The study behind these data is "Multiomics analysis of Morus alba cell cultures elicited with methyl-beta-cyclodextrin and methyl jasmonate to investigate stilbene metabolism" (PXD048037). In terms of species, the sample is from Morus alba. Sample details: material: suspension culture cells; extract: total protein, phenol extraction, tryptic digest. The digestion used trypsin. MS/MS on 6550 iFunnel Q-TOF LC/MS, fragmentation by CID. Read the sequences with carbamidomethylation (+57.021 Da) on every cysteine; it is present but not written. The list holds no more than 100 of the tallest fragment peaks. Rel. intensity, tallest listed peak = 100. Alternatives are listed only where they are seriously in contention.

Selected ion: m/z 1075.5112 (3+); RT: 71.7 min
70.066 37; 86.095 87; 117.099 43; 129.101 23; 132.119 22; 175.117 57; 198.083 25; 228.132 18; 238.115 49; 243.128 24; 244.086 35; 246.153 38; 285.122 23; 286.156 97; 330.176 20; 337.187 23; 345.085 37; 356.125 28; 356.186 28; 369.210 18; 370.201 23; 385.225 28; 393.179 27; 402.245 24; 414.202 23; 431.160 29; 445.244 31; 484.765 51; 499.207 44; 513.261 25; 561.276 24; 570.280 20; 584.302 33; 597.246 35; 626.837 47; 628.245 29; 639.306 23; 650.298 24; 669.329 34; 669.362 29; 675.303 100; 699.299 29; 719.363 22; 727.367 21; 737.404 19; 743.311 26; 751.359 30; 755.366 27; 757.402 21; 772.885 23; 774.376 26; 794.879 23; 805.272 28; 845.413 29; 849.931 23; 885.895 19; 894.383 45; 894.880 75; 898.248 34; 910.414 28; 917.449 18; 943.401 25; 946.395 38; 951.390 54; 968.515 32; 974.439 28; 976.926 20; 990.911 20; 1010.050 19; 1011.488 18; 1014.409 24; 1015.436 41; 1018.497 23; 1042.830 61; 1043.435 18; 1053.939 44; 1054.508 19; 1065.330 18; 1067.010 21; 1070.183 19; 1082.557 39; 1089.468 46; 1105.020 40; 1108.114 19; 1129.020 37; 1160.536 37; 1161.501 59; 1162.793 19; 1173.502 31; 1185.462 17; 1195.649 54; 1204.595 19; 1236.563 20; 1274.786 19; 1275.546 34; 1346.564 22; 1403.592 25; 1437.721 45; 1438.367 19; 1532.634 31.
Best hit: WVVQGAIDVNIGANPSAEGADADEAVDDQAAR
Confidence: 99%
Alternative assignments: -
Modifications: none; Chemical formula: C135H210N40O52; Calculated mass: 3223.5018 Da; Matched intensity: 38%; Backbone bonds with an ion: 20 of 31; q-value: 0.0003; Protein match: Translationally-controlled tumor protein homolog (L484_023512, W9RVE9); Neutral mass: 3223.512 Da; Order taken from the database: W1-V2, Q4-V9, G12-A13, P15-A17, Q29-A30
Marked peaks:
| m/z | ion |
|---|---|
| 70.066 | P immonium |
| 86.095 | L/I immonium |
| 175.117 | y1 |
| 246.153 | y2 |
| 286.156 | b2 |
| 385.225 | b3 |
| 414.202 | y8-18^2 |
| 445.244 | y4 |
| 675.303 | y6 |
| 737.404 | b7-17 |
| 774.376 | y7 |
| 845.413 | y8 |
| 894.383 | y18^2 |
| 894.880 | y18^2 13C |
| 951.390 | y19^2 |
| 968.515 | b9 |
| 974.439 | y9 |
| 1015.436 | y21^2 |
| 1082.557 | b10 |
| 1089.468 | y10 |
| 1129.020 | y23^2 |
| 1160.536 | y11 |
| 1195.649 | b11 |
| 1275.546 | y12 |
| 1346.564 | y13 |
| 1403.592 | y14 |
| 1437.721 | b14 |
| 1532.634 | y15 |